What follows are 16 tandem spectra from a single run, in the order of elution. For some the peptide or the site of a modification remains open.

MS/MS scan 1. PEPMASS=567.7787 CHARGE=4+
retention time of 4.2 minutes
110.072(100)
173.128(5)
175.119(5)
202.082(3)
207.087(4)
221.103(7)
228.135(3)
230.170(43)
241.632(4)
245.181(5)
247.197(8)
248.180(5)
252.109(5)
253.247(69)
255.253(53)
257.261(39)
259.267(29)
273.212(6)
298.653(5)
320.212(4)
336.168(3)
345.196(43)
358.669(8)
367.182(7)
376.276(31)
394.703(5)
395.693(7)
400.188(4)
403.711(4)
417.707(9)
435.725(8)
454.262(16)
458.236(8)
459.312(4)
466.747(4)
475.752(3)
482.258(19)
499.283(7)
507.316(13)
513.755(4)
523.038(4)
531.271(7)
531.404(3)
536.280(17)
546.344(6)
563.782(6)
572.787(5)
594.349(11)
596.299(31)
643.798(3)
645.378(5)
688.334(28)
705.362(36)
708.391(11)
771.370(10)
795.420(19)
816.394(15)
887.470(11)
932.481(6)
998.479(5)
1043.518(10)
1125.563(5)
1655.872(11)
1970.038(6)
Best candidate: [+229.1629]-DHNHTVQM[+15.9949]QHSNSMK[+229.1629], 0.99
Intensity explained: 49%
Marked peaks: 110.072: imm. H; 202.082: int(SN); 228.135: int(VQ); 230.170: intact tag; 241.632: b2 2+; 252.109: int(HN); 298.653: b3 2+; 345.196: b1; 358.669: b4-NH3 2+; 367.182: b4 2+; 376.276: y1; 417.707: b5 2+; 454.262: a2; 458.236: b6-H2O 2+; 466.747: y6 2+; 482.258: b2; 507.316: y2; 531.271: b7 2+; 594.349: y3; 596.299: b3; 708.391: y4; 795.420: y5; 816.394: b5-H2O; 932.481: y6; 1043.518: b7-H2O

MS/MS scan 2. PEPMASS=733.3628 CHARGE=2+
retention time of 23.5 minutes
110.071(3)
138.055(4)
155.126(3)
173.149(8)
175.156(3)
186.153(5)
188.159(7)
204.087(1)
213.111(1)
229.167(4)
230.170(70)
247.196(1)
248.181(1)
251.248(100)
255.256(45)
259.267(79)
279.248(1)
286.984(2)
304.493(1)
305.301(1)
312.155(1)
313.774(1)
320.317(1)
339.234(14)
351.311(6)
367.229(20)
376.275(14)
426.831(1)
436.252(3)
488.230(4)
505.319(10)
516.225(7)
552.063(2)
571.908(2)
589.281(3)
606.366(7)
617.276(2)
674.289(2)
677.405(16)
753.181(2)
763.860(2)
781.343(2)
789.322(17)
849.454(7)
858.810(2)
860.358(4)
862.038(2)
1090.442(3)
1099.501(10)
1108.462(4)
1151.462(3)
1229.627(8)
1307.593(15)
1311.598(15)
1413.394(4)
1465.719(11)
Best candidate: [+229.1629]-HC[+45.9877]TGDATEK[+229.1629], 0.90
Marked peaks: 110.071: imm. H; 230.170: intact tag; 339.234: a1; 367.229: b1; 376.275: y1; 488.230: a2; 505.319: y2; 516.225: b2; 589.281: a3; 606.366: y3; 617.276: b3; 674.289: b4; 677.405: y4; 789.322: b5; 849.454: y6; 860.358: b6; 1090.442: b8; 1099.501: y8; 1465.719: p

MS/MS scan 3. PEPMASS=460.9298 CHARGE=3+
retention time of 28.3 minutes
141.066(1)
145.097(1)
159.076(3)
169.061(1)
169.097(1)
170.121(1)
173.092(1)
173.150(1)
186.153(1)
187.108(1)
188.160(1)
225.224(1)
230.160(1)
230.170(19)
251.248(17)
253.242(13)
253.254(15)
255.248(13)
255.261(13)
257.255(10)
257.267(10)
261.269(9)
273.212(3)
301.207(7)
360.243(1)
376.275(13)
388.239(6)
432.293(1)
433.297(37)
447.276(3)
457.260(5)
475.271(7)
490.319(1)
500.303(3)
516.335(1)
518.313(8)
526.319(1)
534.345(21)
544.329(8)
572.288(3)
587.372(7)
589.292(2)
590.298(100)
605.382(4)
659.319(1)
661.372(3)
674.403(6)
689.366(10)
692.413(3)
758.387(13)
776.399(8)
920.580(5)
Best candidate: [+229.1629]-ASSDVSATGK[+229.1629], 0.99
Intensity explained: 68%
Marked peaks: 141.066: int(SA-H2O); 145.097: int(AT-CO); 159.076: int(SA); 169.097: int(VS-H2O); 173.092: int(AT); 187.108: int(VS); 230.170: intact tag; 273.212: a1; 301.207: b1; 360.243: a2; 376.275: y1; 388.239: b2; 433.297: y2; 447.276: a3; 457.260: b3-H2O; 475.271: b3; 516.335: y3-H2O; 534.345: y3; 572.288: b4-H2O; 587.372: y4-H2O; 590.298: b4; 605.382: y4; 661.372: a5; 674.403: y5-H2O; 689.366: b5; 692.413: y5; 758.387: b6-H2O; 776.399: b6

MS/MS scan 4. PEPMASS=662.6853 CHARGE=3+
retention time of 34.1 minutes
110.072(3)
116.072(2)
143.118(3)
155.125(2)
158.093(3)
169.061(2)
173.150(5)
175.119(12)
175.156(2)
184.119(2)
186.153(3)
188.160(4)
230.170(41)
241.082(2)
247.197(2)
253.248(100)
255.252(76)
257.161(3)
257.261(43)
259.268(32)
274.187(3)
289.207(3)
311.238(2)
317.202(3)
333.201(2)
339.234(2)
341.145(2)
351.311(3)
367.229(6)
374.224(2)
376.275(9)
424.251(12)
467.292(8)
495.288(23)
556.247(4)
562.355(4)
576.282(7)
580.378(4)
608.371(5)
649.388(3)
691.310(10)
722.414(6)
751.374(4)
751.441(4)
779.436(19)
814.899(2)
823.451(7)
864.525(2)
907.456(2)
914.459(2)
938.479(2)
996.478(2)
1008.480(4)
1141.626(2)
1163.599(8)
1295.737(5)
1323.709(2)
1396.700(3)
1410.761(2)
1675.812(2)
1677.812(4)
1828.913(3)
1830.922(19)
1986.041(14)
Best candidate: [+229.1629]-SGSDDK[+229.1629]DSSSWK[+229.1629], 0.90
Intensity explained: 21%
Marked peaks: 230.170: intact tag; 289.207: a1; 317.202: b1; 374.224: b2; 376.275: y1; 562.355: y2; 576.282: b4; 649.388: y3; 691.310: b5; 823.451: y5; 938.479: y6; 1163.599: b7; 1295.737: y7; 1410.761: y8; 1986.041: p

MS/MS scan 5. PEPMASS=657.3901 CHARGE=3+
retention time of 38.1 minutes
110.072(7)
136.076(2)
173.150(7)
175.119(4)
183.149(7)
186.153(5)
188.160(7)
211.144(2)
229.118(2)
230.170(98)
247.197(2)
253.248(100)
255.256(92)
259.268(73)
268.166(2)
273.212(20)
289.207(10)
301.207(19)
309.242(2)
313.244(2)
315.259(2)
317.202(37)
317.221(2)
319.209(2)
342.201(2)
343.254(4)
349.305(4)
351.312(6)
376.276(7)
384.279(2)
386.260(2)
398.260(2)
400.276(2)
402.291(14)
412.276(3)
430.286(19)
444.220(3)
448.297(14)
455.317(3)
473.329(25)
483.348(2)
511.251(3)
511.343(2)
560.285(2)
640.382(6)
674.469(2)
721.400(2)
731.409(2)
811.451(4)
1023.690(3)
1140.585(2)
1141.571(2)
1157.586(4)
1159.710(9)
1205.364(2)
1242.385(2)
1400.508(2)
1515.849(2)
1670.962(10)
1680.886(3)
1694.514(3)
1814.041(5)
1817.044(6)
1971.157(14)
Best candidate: [+229.1629]-APLGQDAEEK[+229.1629]PK[+229.1629], 0.90
Intensity explained: 27%
Marked peaks: 230.170: intact tag; 273.212: a1; 301.207: b1; 376.276: y1; 398.260: b2; 455.317: y2-H2O; 473.329: y2; 483.348: a3; 511.343: b3; 721.400: y9-H2O 2+; 811.451: b6; 1159.710: y6

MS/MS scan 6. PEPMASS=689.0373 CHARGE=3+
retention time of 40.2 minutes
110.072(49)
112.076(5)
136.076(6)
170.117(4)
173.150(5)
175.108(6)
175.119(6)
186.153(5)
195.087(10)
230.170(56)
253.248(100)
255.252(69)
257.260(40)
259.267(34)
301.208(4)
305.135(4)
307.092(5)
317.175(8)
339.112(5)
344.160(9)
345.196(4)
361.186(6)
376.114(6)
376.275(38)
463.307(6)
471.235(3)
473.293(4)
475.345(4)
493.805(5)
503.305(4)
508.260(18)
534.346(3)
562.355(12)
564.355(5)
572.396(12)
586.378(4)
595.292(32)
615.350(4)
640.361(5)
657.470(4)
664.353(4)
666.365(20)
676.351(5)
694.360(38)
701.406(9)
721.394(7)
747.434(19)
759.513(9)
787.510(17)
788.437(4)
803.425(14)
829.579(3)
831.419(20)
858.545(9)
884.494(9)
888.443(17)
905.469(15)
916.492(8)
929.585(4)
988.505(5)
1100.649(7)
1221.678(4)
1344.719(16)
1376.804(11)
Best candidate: [+229.1629]-K[+229.1629]AEAAGNEDC[+45.9877]PVK[+229.1629], 0.90
Marked peaks: 230.170: intact tag; 376.275: y1; 475.345: y2; 493.805: b6 2+; 572.396: y3; 615.350: b8 2+; 664.353: b9-NH3 2+; 721.394: y4; 759.513: a3; 787.510: b3; 858.545: b4; 929.585: b5; 1100.649: b7; 1344.719: b9

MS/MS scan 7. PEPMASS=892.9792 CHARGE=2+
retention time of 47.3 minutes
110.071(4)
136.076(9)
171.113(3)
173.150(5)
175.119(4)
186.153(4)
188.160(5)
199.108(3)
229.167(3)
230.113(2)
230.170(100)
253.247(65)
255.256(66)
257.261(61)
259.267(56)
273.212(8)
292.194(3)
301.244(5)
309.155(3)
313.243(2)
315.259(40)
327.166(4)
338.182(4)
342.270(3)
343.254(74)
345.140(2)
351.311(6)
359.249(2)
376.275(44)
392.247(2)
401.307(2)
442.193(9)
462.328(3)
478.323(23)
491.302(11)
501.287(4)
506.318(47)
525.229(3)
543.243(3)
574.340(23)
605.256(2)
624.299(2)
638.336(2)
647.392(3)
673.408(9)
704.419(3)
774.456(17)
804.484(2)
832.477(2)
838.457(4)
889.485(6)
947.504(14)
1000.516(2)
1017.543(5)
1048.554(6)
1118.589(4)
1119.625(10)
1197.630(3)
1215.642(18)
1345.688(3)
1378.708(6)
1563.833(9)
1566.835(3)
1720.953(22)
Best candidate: [+229.1629]-LYPTQDTVM[+15.9949]DK[+229.1629], 0.99
Intensity explained: 56%
Marked peaks: 136.076: imm. Y; 230.170: intact tag; 309.155: int(PTQ-H2O); 315.259: a1; 327.166: int(PTQ); 343.254: b1; 345.140: int(TQD); 359.249: y1-NH3; 376.275: y1; 442.193: int(PTQD); 478.323: a2; 491.302: y2; 506.318: b2; 543.243: int(PTQDT); 574.340: y3-CH4SO; 638.336: y3; 673.408: y4-CH4SO; 704.419: b4; 774.456: y5-CH4SO; 804.484: a5; 832.477: b5; 838.457: y5; 889.485: y6-CH4SO; 947.504: b6; 1017.543: y7-CH4SO; 1048.554: b7; 1118.589: y8-CH4SO; 1215.642: y9-CH4SO; 1345.688: b10-CH4SO; 1378.708: y10-CH4SO

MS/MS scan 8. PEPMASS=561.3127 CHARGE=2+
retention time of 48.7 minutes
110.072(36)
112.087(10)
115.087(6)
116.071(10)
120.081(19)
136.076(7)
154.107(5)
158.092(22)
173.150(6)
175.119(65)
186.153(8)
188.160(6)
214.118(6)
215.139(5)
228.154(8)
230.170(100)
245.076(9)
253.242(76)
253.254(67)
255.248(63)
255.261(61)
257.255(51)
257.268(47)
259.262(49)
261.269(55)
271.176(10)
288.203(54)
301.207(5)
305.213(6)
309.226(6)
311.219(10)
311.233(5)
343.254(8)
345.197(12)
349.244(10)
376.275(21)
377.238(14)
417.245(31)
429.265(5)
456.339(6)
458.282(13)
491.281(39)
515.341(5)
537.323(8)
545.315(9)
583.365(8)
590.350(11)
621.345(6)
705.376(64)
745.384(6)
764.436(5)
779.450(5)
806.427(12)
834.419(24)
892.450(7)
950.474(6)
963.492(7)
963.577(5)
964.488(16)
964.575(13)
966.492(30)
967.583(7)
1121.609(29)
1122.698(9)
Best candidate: [+229.1629]-FNVDELR, 0.50; alternatively [+229.1629]-FNVDEIR, 0.50
The sequence fits with Ile and with Leu.
Marked peaks for the first candidate: 112.087: imm. R-NH3; 120.081: imm. F; 158.092: y1-NH3; 175.119: y1; 230.170: intact tag; 271.176: y2-NH3; 288.203: y2; 349.244: a1; 377.238: b1; 417.245: y3; 491.281: b2; 590.350: b3; 705.376: b4; 745.384: y6; 806.427: a5; 834.419: b5; 1121.609: p

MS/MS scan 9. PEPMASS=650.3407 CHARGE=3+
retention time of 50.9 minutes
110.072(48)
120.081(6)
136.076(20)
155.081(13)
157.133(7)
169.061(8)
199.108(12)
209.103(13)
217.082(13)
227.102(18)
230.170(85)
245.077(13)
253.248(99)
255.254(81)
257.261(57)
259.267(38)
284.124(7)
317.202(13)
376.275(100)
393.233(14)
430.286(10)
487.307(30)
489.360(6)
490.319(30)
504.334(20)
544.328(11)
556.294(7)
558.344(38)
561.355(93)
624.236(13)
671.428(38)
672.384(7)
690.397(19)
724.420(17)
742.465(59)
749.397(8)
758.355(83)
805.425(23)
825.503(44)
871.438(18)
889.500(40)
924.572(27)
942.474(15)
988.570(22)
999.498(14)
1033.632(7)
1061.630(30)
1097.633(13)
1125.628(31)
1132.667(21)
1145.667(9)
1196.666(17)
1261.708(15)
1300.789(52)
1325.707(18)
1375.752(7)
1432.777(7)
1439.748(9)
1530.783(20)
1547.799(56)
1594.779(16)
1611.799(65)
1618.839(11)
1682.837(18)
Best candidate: [+229.1629]-YYSDIAGPEYANK[+229.1629], 0.99
Intensity explained: 29%
Marked peaks: 136.076: imm. Y; 230.170: intact tag; 284.124: int(GPE); 376.275: y1; 393.233: b1; 490.319: y2; 544.328: y3-NH3; 556.294: b2; 561.355: y3; 724.420: y4; 758.355: b4; 871.438: b5; 942.474: b6; 999.498: b7
Apparently also in the isolation window: [+229.1629]-SLGALAM[+15.9949]VHAENGDAIDEGQK[+229.1629] (4+), giving 430.286: b2; 487.307: b3; 504.334: y2; 558.344: b4; 671.428: b5; 690.397: y4; 742.465: b6; 805.425: y5; 889.500: b7; 988.570: b8; 1125.628: b9; 1196.666: b10; 1325.707: b11; 1439.748: b12; 1611.799: b14; 1682.837: b15

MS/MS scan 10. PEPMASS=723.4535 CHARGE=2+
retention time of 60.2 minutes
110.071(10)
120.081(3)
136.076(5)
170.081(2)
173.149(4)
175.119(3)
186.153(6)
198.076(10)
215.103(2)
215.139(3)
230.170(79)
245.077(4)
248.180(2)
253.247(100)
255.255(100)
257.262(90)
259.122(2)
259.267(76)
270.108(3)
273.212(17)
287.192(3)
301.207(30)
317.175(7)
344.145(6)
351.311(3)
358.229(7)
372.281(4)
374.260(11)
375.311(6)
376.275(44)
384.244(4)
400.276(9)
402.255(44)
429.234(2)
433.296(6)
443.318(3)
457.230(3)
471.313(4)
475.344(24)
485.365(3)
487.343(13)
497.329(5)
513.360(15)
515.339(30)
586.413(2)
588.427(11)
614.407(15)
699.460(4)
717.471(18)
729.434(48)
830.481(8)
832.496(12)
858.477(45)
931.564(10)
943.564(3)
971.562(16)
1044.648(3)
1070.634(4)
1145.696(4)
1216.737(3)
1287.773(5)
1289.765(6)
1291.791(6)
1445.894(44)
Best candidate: [+229.1629]-ATIVDEIVK[+229.1629], 0.99
Intensity explained: 52%
Marked peaks: 230.170: intact tag; 273.212: a1; 301.207: b1; 344.145: int(VDE); 374.260: a2; 376.275: y1; 384.244: b2-H2O; 402.255: b2; 429.234: int(TIVD); 457.230: int(IVDE); 475.344: y2; 487.343: a3; 497.329: b3-H2O; 515.339: b3; 586.413: a4; 588.427: y3; 614.407: b4; 699.460: y4-H2O; 717.471: y4; 729.434: b5; 830.481: a6; 832.496: y5; 858.477: b6; 931.564: y6; 943.564: a7; 971.562: b7; 1044.648: y7; 1070.634: b8; 1145.696: y8; 1445.894: p

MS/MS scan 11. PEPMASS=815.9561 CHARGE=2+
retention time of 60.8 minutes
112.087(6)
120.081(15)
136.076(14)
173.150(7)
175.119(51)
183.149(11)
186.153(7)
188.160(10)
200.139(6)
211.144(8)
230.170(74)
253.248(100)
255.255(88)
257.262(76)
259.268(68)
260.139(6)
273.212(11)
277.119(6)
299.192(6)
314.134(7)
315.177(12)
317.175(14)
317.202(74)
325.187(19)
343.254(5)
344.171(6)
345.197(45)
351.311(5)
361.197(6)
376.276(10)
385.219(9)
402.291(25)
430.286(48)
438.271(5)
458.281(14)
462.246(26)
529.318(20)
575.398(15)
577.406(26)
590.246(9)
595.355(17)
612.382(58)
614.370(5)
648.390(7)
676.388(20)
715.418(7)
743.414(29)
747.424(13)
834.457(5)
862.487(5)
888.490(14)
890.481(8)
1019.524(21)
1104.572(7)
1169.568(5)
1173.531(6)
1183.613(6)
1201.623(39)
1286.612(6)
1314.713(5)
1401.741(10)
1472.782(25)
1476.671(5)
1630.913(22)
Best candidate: [+229.1629]-SLPSEFEPINLR, 0.99
Intensity explained: 43%
Marked peaks: 112.087: imm. R-NH3; 120.081: imm. F; 175.119: y1; 230.170: intact tag; 314.134: int(PSE); 317.202: b1; 325.187: int(PIN); 385.219: y3-NH3; 402.291: a2; 430.286: b2; 438.271: int(PINL); 590.246: int(PSEFE); 595.355: y5-NH3; 612.382: y5; 614.370: b4; 715.418: a5; 743.414: b5; 862.487: a6; 888.490: y7; 890.481: b6; 1019.524: b7; 1104.572: y9; 1183.613: y10-H2O; 1201.623: y10; 1314.713: y11
Apparently also in the isolation window: [+229.1629]-DIAFASYGDTWR (2+), giving 361.197: y2; 458.281: b2; 462.246: y3; 529.318: b3; 676.388: b4; 747.424: b5; 834.457: b6; 1169.568: b9; 1173.531: y10; 1286.612: y11

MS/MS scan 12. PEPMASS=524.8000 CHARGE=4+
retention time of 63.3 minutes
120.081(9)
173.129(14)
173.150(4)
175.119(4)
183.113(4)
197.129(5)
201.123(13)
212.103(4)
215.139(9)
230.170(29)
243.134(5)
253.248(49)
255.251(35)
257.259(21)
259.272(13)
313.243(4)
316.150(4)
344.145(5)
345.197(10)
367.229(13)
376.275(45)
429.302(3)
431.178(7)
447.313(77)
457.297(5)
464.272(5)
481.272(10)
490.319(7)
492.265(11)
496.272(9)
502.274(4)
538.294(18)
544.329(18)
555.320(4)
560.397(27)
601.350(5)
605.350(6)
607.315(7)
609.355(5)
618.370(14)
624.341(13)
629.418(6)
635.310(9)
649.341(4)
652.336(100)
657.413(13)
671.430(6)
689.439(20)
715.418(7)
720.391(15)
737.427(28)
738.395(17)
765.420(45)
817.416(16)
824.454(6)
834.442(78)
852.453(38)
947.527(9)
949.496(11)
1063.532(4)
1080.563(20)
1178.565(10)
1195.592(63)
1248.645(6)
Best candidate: [+229.1629]-HNGNISLDDVIEIAK[+229.1629], 0.99
Intensity explained: 67%
Marked peaks: 173.129: int(IS-CO); 183.113: int(IS-H2O); 201.123: int(IS); 215.139: int(IE-CO); 230.170: intact tag; 243.134: int(IE); 316.150: int(SLD); 344.145: int(LDD); 367.229: b1; 376.275: y1; 429.302: y2-H2O; 431.178: int(SLDD); 447.313: y2; 481.272: b2; 538.294: b3; 560.397: y3; 624.341: a4; 635.310: b4-NH3; 652.336: b4; 671.430: y4-H2O; 689.439: y4; 737.427: a5; 765.420: b5; 824.454: a6; 834.442: b6-H2O; 852.453: b6; 947.527: b7-H2O; 1063.532: b8-NH3; 1080.563: b8; 1178.565: b9-NH3; 1195.592: b9
Apparently also in the isolation window: [+229.1629]-EHLEPNLEGLTVEEAIQNK[+229.1629] (5+), giving 490.319: y2; 496.272: b2; 609.355: b3; 738.395: b4; 949.496: b6; 1248.645: b9

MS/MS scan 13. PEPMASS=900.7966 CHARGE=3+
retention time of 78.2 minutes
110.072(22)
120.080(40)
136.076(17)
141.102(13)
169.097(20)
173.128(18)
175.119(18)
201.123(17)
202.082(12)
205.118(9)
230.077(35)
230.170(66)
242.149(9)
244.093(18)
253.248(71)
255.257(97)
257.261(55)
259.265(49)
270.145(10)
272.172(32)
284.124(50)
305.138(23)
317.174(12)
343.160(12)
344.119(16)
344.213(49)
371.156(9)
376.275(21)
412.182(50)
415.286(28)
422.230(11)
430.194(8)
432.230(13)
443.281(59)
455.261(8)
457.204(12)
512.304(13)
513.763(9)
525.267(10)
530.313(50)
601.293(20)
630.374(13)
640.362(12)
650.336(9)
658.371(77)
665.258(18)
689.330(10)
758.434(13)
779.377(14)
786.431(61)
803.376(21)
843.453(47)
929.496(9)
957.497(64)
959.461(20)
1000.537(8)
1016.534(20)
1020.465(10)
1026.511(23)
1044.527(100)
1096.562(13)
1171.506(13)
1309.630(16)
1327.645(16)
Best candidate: [+229.1629]-NVSQQGNSPADQLASLSLNDNLVS, 0.90
Intensity explained: 53%
Marked peaks: 205.118: y2; 230.170: intact tag; 284.124: int(PAD); 343.160: int(LND); 344.119: int(NDN); 344.213: b1; 371.156: int(SPAD); 412.182: int(PADQ); 415.286: a2; 430.194: int(SLND); 443.281: b2; 457.204: int(LNDN); 512.304: b3-H2O; 525.267: int(PADQL); 530.313: b3; 630.374: a4; 640.362: b4-H2O; 658.371: b4; 758.434: a5; 786.431: b5; 843.453: b6; 929.496: a7; 957.497: b7; 1016.534: a8; 1026.511: b8-H2O; 1044.527: b8; 1309.630: b11-H2O; 1327.645: b11

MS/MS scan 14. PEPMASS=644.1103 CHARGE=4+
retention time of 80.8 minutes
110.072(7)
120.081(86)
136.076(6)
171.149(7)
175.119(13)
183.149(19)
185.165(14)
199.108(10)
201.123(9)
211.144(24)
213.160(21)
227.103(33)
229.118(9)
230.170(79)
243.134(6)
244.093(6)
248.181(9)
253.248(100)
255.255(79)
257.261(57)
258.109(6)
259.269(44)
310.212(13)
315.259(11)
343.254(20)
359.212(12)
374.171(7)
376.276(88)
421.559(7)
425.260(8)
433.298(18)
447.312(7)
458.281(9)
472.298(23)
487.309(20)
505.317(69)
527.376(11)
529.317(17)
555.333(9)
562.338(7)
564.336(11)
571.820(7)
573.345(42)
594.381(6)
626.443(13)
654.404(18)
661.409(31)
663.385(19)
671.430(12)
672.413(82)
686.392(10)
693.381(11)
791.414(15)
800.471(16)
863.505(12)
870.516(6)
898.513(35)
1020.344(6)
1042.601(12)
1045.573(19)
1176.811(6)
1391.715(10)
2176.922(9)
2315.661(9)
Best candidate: [+229.1629]-IETVPEFPLVVGDSAEGVEK[+229.1629], 0.90
Intensity explained: 47%
Marked peaks: 120.081: imm. F; 230.170: intact tag; 258.109: int(AEG); 310.212: int(PLV); 315.259: a1; 343.254: b1; 374.171: int(PEF); 376.276: y1; 472.298: b2; 487.309: y2-H2O; 505.317: y2; 555.333: b3-H2O; 573.345: b3; 654.404: b4-H2O; 661.409: y4; 672.413: b4; 870.516: a6; 898.513: b6; 1045.573: b7
Apparently also in the isolation window: [+229.1629]-TLLNELEVVEGMK[+229.1629] (3+), giving 564.336: y3; 671.430: b4; 693.381: y4; 800.471: b5; 1042.601: b7

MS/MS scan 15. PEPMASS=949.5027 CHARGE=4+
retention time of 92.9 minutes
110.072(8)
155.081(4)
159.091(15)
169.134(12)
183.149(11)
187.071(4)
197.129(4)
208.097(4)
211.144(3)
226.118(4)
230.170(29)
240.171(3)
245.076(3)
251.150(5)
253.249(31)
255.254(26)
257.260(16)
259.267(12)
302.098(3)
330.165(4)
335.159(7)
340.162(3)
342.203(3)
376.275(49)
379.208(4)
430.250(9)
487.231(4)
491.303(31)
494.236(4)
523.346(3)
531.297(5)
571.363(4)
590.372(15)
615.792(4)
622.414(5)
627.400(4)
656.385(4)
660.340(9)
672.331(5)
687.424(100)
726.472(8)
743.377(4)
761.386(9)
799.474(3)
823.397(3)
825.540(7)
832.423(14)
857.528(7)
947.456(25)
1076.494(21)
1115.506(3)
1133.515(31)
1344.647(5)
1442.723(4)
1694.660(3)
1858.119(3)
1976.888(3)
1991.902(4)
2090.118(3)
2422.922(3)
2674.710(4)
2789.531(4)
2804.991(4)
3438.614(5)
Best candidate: [+229.1629]-AETETADEGPIVTEVDIQHIVSSWTGIPVDK[+229.1629], 0.90
Intensity explained: 69%
Marked peaks: 110.072: imm. H; 155.081: int(GP); 159.091: imm. W; 169.134: int(PV-CO); 183.149: int(PI-CO); 187.071: int(AD); 197.129: int(PV); 211.144: int(PI); 230.170: intact tag; 245.076: int(DE); 251.150: int(HI); 302.098: int(DEG); 330.165: int(VTE); 376.275: y1; 379.208: int(IQH); 430.250: b2; 491.303: y2; 494.236: int(DIQH); 531.297: b3; 590.372: y3; 660.340: b4; 687.424: y4; 743.377: b5-H2O; 761.386: b5; 832.423: b6; 857.528: y6; 947.456: b7; 1076.494: b8; 1115.506: b9-H2O; 1133.515: b9; 1442.723: b12

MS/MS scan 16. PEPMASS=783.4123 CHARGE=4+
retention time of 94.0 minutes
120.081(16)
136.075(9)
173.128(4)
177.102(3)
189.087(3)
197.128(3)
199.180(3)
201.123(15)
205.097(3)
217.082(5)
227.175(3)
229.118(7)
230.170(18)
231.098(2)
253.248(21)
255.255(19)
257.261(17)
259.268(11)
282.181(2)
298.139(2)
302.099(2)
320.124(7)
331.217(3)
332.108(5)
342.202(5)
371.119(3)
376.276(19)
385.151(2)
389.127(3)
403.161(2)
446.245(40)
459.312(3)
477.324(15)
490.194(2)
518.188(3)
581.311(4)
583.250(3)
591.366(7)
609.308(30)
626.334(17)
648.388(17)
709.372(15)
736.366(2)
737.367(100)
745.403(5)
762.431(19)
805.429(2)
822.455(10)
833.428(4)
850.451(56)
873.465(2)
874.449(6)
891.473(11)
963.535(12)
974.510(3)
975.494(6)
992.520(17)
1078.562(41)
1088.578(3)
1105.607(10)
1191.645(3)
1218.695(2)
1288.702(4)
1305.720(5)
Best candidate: [+229.1629]-TDYQLIDISEDGFVSLLTENGNTK[+229.1629], 0.99
Intensity explained: 84%
Marked peaks: 120.081: imm. F; 136.075: imm. Y; 173.128: int(IS-CO); 177.102: int(GF-CO); 189.087: int(SE-CO); 199.180: int(LI-CO); 201.123: int(IS); 205.097: int(GF); 217.082: int(SE); 227.175: int(LI); 229.118: int(ID); 230.170: intact tag; 231.098: int(TE); 302.099: int(EDG); 320.124: int(DGF); 331.217: b1; 332.108: int(SED); 342.202: int(LID); 376.276: y1; 389.127: int(SEDG); 446.245: b2; 459.312: y2-H2O; 477.324: y2; 581.311: a3; 591.366: y3; 609.308: b3; 648.388: y4; 709.372: a4; 737.367: b4; 745.403: y5-NH3; 762.431: y5; 822.455: a5; 833.428: b5-NH3; 850.451: b5; 873.465: y6-H2O; 874.449: y6-NH3; 891.473: y6; 963.535: b6; 974.510: y7-H2O; 975.494: y7-NH3; 992.520: y7; 1078.562: b7; 1088.578: y8-NH3; 1105.607: y8; 1191.645: b8; 1218.695: y9; 1288.702: y10-NH3; 1305.720: y10

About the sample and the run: The sample material stems from Lathyrus oleraceus subsp. oleraceus. Experimental condition: material: seed protein isolate. Proteins were cut into peptides with trypsin. The spectra were recorded on Q Exactive.